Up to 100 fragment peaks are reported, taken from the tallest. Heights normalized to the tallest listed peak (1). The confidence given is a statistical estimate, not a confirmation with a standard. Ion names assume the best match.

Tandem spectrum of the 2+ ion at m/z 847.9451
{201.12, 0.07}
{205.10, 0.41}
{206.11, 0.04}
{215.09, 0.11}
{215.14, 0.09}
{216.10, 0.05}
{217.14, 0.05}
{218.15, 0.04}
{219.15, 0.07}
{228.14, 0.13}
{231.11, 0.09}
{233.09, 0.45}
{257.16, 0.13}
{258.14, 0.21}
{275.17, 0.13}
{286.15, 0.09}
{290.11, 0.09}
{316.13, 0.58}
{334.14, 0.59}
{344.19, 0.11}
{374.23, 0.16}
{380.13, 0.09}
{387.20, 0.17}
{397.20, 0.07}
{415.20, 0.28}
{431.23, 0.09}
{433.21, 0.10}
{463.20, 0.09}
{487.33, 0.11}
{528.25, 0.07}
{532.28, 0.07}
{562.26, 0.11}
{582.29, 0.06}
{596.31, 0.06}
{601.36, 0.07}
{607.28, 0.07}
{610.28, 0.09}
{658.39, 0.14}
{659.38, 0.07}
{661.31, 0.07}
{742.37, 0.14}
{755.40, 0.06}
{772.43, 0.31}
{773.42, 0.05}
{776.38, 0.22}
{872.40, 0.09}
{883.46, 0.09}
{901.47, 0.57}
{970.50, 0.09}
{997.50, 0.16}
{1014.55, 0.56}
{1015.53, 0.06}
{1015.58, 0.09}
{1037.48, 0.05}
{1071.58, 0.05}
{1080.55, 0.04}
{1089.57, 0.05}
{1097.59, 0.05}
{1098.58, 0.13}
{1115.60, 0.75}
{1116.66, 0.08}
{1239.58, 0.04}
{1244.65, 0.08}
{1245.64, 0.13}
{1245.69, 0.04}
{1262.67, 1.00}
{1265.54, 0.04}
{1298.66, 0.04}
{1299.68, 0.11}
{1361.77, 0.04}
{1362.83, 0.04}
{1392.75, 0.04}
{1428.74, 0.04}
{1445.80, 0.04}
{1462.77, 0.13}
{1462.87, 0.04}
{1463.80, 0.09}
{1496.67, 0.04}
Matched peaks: y2 275.17 | y3 374.23 | y4 487.33 | y5 601.36 | y6 658.39 | y7 772.43 | y8 901.47 | y9 1014.55 | y10 1115.60 | y11 1262.67 | y12 1361.77 | y13 1462.77 | b2 233.09 | b3 334.14 | b4 433.21 | b9 1037.48 | y2-NH3 258.14 | y7-NH3 755.40 | y8-H2O 883.46 | y10-H2O 1097.59 | y10-NH3 1098.58 | y11-H2O 1244.65 | y11-NH3 1245.64 | b2-H2O 215.09 | b3-H2O 316.13 | b4-H2O 415.20 | b5-H2O 562.26 | b7-H2O 776.38 | a2 205.10 | internal TV 201.12
Top candidate: TMTVFTLENGNLVQK (confidence 0.99)
PTMs: none; Theoretical neutral mass: 1693.8709 Da; Explained intensity: 68%; Bonds covered: 12 of 14; Neutral mass: 1693.876 Da

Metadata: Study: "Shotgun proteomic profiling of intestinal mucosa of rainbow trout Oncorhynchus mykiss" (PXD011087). Sample organism: Oncorhynchus mykiss. Rainbow trout were bath-exposed to Yersinia ruckeri biotype 1 (CSF007-82) or biotype 2 (A7959-11), or mock-exposed to sterile broth, and the posterior intestinal mucosa was sampled to profile proteome changes. Pools of three fish form three biological replicates per group; these runs are the information-dependent acquisition runs at 3 days post exposure. The proteins had been digested by trypsin. Acquisition was done on TripleTOF 5600.